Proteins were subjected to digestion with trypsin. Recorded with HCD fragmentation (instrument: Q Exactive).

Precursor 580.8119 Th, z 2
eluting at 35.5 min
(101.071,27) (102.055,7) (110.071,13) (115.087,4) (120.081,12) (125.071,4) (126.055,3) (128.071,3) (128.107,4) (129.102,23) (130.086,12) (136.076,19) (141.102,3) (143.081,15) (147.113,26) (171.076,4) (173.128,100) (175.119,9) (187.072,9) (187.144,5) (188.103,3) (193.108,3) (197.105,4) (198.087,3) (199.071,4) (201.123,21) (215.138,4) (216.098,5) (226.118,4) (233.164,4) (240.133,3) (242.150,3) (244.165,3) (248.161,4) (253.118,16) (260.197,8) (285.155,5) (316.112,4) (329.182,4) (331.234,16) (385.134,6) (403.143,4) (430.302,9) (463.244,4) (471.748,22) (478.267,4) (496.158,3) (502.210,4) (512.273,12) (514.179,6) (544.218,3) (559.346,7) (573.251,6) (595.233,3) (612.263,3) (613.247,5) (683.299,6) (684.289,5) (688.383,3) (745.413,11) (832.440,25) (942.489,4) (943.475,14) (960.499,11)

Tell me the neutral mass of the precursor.
1159.609 Da [(m/z − 1.00728) × 2].

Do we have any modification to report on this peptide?
None to report.

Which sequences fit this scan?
{"SIQSGEEVAIK": "99%"}

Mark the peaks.
y1 147.113
y2 260.197
y3 331.234
y4 430.302
y5 559.346
y6 688.383
y7 745.413
y8 832.440
y9 960.499
b2 201.123
b3 329.182
y1-H2O 129.102
y1-NH3 130.086
y9-H2O 942.489
y9-NH3 943.475
y9-H2O 2+ 471.748
a2 173.128
int(GE) 187.072
int(QS-CO) 188.103
int(QS-H2O) 198.087
int(QS) 216.098
int(IQ) 242.150
int(GEE) 316.112
int(SGEE) 403.143
immonium Q 101.071
immonium E 102.055

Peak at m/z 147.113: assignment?
The peak at m/z 147.113 is assigned to y1, which represents the last residue (K), charge 1+.